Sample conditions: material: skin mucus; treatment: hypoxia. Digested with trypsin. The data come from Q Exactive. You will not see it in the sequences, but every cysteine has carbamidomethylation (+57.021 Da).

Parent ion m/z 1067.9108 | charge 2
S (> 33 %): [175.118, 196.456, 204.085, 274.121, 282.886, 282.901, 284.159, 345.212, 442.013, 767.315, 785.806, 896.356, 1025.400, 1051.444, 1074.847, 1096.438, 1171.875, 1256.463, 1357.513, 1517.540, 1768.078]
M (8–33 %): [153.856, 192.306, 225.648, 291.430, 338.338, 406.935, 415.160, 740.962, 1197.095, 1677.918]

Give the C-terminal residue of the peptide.
Lysine (K)

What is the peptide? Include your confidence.
LCTNECTCAEENCSMQK
Reliability: fairly confident, 90%

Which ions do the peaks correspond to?
* 767.315 = y6+
* 896.356 = y7+
* 1025.400 = y8+
* 1096.438 = y9+
* 1256.463 = y10+
* 1357.513 = y11+
* 1517.540 = y12+
* 274.121 = b2+

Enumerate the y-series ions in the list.
y6, y7, y8, y9, y10, y11 and y12.

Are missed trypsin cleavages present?
Missed cleavages: none.

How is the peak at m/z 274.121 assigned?
Ion: b2+. m/z: 274.121. Corresponds to the first 2 residues (LC), charge 1+.

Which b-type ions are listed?
b2.